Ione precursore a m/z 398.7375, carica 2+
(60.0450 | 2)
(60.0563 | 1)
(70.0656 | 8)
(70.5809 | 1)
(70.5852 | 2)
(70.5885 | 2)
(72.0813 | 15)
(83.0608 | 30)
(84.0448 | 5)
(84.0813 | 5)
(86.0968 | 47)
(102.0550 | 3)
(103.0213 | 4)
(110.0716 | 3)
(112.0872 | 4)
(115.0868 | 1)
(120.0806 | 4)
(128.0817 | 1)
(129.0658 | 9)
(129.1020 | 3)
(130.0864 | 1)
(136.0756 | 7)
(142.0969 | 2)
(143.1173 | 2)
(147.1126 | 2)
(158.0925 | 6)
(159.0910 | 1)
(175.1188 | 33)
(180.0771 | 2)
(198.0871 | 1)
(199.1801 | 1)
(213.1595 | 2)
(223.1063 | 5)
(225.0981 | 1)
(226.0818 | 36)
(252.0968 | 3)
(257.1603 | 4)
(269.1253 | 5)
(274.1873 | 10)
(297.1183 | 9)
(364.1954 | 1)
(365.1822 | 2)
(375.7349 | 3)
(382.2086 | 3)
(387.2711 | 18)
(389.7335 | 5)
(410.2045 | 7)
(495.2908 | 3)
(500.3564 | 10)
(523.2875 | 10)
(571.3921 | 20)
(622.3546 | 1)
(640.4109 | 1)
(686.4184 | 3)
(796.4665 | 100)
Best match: QPSPLVR (confidence 65%); or something else (confidence 35%)
Marked peaks:
60.05	immonium S
70.07	immonium P
72.08	immonium V
84.04	immonium Q-NH3
86.10	immonium L/I
112.09	immonium R-NH3
158.09	y_1-NH3
175.12	y_1
257.16	y_2-NH3
274.19	y_2
382.21	a_4
387.27	y_3
389.73	p-H2O++
410.20	b_4
495.29	a_5
523.29	b_5
622.35	b_6
796.47	p

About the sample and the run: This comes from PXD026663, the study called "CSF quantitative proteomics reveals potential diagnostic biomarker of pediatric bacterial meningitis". Sample: Homo sapiens. Recorded for this sample: material: cerebrospinal fluid. Proteolysis was carried out with trypsin. Spectrometer: Q Exactive. Fragment peaks have been charge-reduced to 1+ wherever their charge could be determined.